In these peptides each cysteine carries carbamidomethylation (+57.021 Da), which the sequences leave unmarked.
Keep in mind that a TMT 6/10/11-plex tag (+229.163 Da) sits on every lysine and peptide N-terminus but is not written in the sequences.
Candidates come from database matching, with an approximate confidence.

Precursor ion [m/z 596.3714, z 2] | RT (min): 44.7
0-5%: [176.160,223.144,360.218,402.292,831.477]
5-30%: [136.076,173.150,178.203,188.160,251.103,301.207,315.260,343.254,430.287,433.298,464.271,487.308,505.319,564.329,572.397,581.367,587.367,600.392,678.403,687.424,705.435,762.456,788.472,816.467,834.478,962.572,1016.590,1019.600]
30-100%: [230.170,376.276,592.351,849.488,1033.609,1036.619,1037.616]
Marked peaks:
| m/z | ion |
|---|---|
| 230.17 | tag ion |
| 315.26 | a(1) |
| 343.25 | b(1) |
| 376.28 | y(1) |
| 402.29 | a(2) |
| 430.29 | b(2) |
| 487.31 | b(3) |
| 505.32 | y(2) |
| 572.40 | a(4) |
| 587.37 | precursor-18^2 |
| 592.35 | y(3) |
| 600.39 | b(4) |
| 687.42 | b(5) |
| 705.44 | y(4) |
| 762.46 | y(5) |
| 788.47 | a(6) |
| 816.47 | b(6) |
| 831.48 | y(6)-18 |
| 849.49 | y(6) |
Possible identities:
#1 LSGISEK (low, 50%)
#2 ISGLSEK (low, 50%)
I/L variants: identical fragment masses.

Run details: The origin of the sample is Mus musculus. Sample conditions: run type: fraction series; material: liver; genotype: Hlcs floxed; time: 24 h fasted; tmt mix: eGFP-injected control and iCre-injected Hlcs liver knockout; fraction: 8. Digestion protease: trypsin. Fragmentation: HCD; instrument: Orbitrap Fusion Lumos.